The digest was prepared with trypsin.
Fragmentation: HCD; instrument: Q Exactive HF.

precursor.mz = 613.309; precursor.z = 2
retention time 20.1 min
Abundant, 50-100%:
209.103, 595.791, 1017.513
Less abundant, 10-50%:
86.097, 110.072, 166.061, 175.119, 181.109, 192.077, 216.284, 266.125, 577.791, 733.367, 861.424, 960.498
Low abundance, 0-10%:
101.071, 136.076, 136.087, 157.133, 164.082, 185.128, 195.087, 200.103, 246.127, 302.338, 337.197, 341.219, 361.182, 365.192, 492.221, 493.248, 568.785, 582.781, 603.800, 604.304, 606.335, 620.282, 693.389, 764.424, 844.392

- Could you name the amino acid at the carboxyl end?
  R, arginine.

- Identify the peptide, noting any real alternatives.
  AHGVQLQMGER
Conf.: secure, 99%

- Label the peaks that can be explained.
  86.097 Imm-L/I, 101.071 Imm-Q, 110.072 Imm-H, 175.119 y1, 181.109 a2, 195.087 int. HG, 209.103 b2, 266.125 b3, 337.197 a4, 341.219 int. VQL, 361.182 y3, 365.192 b4, 492.221 y4, 493.248 b5, 568.785 y10-18(2+), 577.791 y10(2+), 604.304 prec-18(2+), 606.335 b6, 620.282 y5, 733.367 y6, 844.392 y7-17, 861.424 y7, 960.498 y8, 1017.513 y9